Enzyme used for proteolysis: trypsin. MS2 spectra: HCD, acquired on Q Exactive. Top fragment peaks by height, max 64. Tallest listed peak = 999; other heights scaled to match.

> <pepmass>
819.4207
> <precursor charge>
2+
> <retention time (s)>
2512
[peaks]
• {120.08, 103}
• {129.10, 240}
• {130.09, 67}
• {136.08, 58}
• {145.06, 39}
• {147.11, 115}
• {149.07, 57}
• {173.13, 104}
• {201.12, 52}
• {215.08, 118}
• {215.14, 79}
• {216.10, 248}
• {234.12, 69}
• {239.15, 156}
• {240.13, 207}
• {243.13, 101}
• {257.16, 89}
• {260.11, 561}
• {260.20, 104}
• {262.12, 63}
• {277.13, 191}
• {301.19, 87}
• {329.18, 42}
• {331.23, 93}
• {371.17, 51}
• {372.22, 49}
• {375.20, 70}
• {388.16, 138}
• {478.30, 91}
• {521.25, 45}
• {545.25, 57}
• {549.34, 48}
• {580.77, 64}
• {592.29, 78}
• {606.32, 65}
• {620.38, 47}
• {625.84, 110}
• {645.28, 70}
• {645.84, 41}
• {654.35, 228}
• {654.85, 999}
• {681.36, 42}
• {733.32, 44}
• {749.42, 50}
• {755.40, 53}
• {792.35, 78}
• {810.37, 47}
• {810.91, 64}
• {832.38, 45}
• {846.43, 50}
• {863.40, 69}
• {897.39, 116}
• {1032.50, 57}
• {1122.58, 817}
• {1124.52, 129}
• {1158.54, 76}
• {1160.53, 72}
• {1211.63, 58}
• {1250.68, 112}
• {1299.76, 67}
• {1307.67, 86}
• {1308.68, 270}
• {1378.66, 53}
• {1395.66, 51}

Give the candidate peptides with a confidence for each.
GAMQKPFEEAAFALK
Confidence: 0.99

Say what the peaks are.
- imm(F), 120.08
- y1-H2O, 129.10
- y1-NH3, 130.09
- y1, 147.11
- b3, 260.11
- y2, 260.20
- y3, 331.23
- b4, 388.16
- y4, 478.30
- b10++, 545.25
- y5, 549.34
- b11++, 580.77
- y6, 620.38
- y11++, 625.84
- y12-NH3++, 681.36
- y7, 749.42
- y13++, 755.40
- p-NH3++, 810.91
- y10, 1122.58
- b11, 1160.53
- y11, 1250.68
- b13, 1378.66

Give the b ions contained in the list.
b3, b4, b10, b11 and b13.

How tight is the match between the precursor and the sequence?
The calculated m/z is 819.4214, so the error is -0.9 ppm.

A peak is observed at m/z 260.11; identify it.
m/z: 260.11 | Ion: b3 | Description: the first 3 residues (GAM), charge 1+

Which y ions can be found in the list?
y1, y2, y3, y4, y5, y6, y7, y10, y11 and y13.